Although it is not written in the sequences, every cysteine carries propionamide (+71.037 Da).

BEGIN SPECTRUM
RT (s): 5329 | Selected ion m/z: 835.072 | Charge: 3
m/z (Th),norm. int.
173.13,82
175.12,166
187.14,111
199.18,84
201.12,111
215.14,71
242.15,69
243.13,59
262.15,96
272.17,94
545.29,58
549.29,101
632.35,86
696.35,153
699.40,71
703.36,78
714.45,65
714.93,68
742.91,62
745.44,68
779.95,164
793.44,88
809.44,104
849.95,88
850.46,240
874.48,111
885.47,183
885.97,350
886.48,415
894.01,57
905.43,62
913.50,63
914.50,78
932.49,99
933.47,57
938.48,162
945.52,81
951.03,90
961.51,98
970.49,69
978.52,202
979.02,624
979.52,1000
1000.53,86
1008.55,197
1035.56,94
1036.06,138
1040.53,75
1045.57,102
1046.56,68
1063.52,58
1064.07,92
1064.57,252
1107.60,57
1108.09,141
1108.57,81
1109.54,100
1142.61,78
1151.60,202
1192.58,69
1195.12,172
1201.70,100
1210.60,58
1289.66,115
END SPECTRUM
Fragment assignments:
y1	175.12
y7	938.48
y5	696.35
y7-CH4SO	874.48
y6	809.44
y4	549.29
y5-CH4SO	632.35
y6-CH4SO	745.44
b8	905.43
Best candidate: GETFSHVFGTNTSSLELFLM[+15.9949]NR
Conf.: 90%
Calculated mass: 2502.1849 Da; Intensity explained: 12%; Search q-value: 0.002; Protein: DNA polymerase alpha catalytic subunit (POLA1, P09884); Protein positions: 470-491; Neutral mass: 2502.194 Da; Residues the ladder does not order: G1-F8, G9-L15, L19-N21

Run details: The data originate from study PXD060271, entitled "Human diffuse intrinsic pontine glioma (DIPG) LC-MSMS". This sample is of Homo sapiens origin. Proteins were subjected to digestion with trypsin. Instrument = Q Exactive HF; fragmentation = HCD.